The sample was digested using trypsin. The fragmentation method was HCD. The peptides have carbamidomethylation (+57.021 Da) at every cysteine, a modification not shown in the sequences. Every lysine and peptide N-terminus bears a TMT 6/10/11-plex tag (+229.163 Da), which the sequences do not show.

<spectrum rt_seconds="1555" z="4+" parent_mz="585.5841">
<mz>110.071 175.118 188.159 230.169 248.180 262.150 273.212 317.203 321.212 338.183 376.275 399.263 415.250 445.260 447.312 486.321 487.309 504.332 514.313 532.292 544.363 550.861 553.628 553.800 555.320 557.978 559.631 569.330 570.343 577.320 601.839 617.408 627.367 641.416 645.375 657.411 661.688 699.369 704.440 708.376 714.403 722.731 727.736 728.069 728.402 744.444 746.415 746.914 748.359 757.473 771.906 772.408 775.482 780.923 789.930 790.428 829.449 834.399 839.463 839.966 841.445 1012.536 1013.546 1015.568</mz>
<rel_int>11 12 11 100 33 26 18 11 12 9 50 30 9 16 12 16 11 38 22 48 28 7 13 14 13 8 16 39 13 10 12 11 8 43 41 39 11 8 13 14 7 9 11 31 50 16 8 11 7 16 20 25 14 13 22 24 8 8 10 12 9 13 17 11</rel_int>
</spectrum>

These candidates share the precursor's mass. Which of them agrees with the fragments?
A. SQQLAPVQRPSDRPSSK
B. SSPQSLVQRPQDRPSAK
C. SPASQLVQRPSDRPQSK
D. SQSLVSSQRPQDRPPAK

(D)
Tally of matched b and y ions: 3 for A, 4 for B, 3 for C and 14 for D.

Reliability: 99%
Peak labels: 230.169 intact tag, 317.203 b1, 321.212 y4++, 376.275 y1, 399.263 y5++, 445.260 b2, 447.312 y2, 532.292 b3, 544.363 y3, 569.330 y8++, 601.839 b9++, 627.367 b4-H2O, 641.416 y4, 645.375 b4, 744.444 b5, 746.415 y11-NH3++, 746.914 y11-NH3++ isotope, 771.906 b12++, 772.408 b12++ isotope, 789.930 y12-NH3++, 790.428 y12-NH3++ isotope, 839.463 y13-NH3++, 839.966 y13-NH3++ isotope, 841.445 b13-NH3++